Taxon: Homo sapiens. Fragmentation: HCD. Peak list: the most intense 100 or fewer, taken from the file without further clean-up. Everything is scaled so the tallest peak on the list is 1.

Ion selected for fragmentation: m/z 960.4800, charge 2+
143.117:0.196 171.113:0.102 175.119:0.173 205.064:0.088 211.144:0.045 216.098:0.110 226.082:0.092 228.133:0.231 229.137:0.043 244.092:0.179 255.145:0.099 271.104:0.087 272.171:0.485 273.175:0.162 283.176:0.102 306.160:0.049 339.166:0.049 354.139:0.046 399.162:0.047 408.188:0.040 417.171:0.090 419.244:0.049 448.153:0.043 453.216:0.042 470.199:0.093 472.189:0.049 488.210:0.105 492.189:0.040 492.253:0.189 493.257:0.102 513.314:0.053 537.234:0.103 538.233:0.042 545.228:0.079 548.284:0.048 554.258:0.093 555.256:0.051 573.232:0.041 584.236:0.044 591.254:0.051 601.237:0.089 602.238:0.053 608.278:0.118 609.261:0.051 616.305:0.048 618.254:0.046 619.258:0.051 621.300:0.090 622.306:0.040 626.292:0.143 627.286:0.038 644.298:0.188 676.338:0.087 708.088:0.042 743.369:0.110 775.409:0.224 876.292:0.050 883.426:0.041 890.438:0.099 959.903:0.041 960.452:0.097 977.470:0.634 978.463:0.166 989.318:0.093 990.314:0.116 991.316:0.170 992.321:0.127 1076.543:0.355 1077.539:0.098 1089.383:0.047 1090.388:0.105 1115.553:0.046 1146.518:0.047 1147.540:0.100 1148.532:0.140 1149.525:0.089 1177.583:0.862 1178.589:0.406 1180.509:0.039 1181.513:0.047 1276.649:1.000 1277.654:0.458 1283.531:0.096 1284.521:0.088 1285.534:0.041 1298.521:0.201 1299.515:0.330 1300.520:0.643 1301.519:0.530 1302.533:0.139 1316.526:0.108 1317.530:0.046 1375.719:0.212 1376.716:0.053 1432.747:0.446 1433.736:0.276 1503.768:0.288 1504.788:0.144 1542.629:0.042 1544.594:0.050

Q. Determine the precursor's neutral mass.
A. First m/z − 1.00728, then × 2: 1918.945 Da.

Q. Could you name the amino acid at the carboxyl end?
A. R, arginine.

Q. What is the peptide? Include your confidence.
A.
- GGSSQAGVVTVSDVQELMR - 90%

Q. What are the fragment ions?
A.
  175.119 y1
  216.098 int. SQ
  228.133 int. VQ
  229.137 int. VQ M+1
  271.104 b4-18
  306.160 y2
  399.162 b5-18
  417.171 b5
  419.244 y3
  470.199 b6-18
  488.210 b6
  545.228 b7
  548.284 y4
  616.305 a8
  626.292 b8-18
  644.298 b8
  676.338 y5
  743.369 b9
  775.409 y6
  890.438 y7
  977.470 y8
  1076.543 y9
  1077.539 y9 M+1
  1177.583 y10
  1178.589 y10 M+1
  1276.649 y11
  1277.654 y11 M+1
  1375.719 y12
  1376.716 y12 M+1
  1432.747 y13
  1503.768 y14

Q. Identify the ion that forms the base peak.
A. Peak at m/z 1276.649, assigned y11: the last 11 residues (VTVSDVQELMR), charge 1+.

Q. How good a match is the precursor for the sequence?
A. Calc. m/z 960.4782, error +1.9 ppm.